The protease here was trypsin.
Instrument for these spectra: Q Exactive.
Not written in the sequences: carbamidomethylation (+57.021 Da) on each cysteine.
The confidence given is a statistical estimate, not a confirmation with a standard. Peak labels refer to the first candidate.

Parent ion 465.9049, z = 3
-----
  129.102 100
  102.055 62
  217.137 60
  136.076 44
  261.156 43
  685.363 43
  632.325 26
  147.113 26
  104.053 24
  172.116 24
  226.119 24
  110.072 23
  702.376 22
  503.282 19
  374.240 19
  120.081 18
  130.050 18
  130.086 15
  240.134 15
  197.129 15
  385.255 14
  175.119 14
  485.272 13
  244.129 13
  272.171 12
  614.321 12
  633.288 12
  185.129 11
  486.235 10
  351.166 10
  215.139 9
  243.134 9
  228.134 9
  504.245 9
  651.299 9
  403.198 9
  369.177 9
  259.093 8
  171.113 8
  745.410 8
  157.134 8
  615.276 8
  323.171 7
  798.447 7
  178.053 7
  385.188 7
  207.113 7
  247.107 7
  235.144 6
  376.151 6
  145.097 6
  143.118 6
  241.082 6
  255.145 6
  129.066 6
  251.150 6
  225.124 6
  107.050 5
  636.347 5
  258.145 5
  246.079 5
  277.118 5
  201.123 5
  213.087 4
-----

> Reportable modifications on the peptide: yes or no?
No modifications to list.

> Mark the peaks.
102.055 = a(1); 129.102 = y(1)-H2O; 130.086 = y(1)-NH3; 136.076 = immonium Y; 147.113 = y(1); 240.134 = b(2)-H2O; 244.129 = y(2)-NH3; 258.145 = b(2); 261.156 = y(2); 374.240 = y(3); 403.198 = b(3)-H2O; 485.272 = y(4)-H2O; 503.282 = y(4); 504.245 = b(4)-H2O; 614.321 = y(5)-H2O; 632.325 = y(5); 633.288 = b(5)-H2O; 651.299 = b(5); 745.410 = y(6)

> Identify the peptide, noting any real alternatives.
EKYTELEELNK (99%)

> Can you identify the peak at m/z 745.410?
m/z 745.410: y(6), the last 6 residues (LEELNK), charge 1+.

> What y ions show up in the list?
y1, y2, y3, y4, y5 and y6.

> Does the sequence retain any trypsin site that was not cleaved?
Missed cleavage count: 1; located after K2.

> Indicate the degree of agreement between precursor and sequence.
Expected m/z 465.9049; deviation 0.0 ppm.